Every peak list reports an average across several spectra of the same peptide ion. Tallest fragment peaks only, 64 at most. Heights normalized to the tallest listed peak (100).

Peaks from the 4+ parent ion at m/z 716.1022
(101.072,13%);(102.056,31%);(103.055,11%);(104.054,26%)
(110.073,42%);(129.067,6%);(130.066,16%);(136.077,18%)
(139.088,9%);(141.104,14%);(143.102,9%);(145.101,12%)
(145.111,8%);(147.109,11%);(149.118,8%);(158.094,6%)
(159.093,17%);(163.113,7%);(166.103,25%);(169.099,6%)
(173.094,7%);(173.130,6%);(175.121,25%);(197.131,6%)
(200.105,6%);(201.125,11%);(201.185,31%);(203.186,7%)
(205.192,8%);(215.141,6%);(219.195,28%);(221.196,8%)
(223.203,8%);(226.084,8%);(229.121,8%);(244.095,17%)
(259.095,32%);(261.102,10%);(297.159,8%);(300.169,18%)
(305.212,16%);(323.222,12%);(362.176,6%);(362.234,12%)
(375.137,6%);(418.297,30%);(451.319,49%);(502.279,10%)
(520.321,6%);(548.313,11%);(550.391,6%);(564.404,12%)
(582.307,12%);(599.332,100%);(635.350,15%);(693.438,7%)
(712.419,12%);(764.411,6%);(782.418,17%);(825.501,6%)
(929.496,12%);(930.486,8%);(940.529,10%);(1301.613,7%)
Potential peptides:
1) (+304.21)-GWSFFNEEMNEFVDLLPAQQR [99%]
Monoisotopic mass: 2860.3797 Da | Matched intensity: 44% | Bond coverage: 12 of 20 | Species: Escherichia coli | Order not shown by the fragments: N6-E8, M9-V13, A18-Q20
Labelled peaks: 101.072 [immonium Q], 102.056 [immonium E], 104.054 [immonium M], 158.094 [y1-NH3], 159.093 [immonium W], 175.121 [y1], 297.159 [internal PAQ], 300.169 [y5²⁺], 305.212 [whole tag], 362.176 [internal FVD], 362.234 [b1], 375.137 [internal EMN], 502.279 [y4], 520.321 [a2], 548.313 [b2], 582.307 [y5-NH3], 599.332 [y5], 635.350 [b3], 712.419 [y6], 764.411 [b4-H2O], 782.418 [b4], 825.501 [y7], 929.496 [b5], 930.486 [b5 13C], 940.529 [y8], 1301.613 [b8]

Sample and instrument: The specimen is from Escherichia coli. The technique used to fragment the peptides was HCD.